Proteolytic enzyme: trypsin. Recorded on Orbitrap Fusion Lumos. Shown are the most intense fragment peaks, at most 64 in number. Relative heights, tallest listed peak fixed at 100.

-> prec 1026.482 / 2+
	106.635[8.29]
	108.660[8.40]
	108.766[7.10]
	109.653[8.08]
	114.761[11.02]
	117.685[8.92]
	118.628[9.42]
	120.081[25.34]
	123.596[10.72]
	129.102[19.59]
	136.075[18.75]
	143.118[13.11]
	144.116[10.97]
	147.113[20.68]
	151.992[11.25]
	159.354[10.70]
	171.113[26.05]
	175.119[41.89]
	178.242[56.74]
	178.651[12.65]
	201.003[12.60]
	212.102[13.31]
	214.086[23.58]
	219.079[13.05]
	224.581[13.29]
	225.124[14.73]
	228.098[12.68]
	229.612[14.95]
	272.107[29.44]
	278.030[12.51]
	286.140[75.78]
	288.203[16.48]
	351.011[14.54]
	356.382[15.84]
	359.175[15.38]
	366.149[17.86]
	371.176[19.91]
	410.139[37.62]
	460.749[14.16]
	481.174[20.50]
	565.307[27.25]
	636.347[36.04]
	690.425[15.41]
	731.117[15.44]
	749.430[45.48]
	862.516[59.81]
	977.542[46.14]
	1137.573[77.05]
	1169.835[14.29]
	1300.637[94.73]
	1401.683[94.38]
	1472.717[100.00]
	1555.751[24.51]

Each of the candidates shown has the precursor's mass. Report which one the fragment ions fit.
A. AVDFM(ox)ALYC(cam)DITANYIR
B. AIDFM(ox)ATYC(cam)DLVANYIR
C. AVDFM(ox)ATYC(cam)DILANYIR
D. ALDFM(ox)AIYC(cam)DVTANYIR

C, which is AVDFM(ox)ATYC(cam)DILANYIR. b and y ions matched: 8 for A, 4 for B, 13 for C and 4 for D.

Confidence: confident
Ion assignments:
| m/z | ion |
|---|---|
| 1472.717 | y12 |
| 1300.637 | y10 |
| 1401.683 | y11 |
| 1137.573 | y9 |
| 286.140 | b3 |
| 862.516 | y7 |
| 977.542 | y8 |
| 749.430 | y6 |
| 175.119 | y1 |
| 410.139 | int. DFM(ox) |
| 636.347 | y5 |
| 565.307 | y4 |
| 171.113 | b2 |
| 120.081 | imm(F) |
| 1555.751 | y13-CH4SO |
| 481.174 | int. DFM(ox)A |
| 136.075 | imm(Y) |
| 366.149 | int. FM(ox)A |
| 288.203 | y2 |
| 143.118 | a2 |
| 219.079 | int. M(ox)A |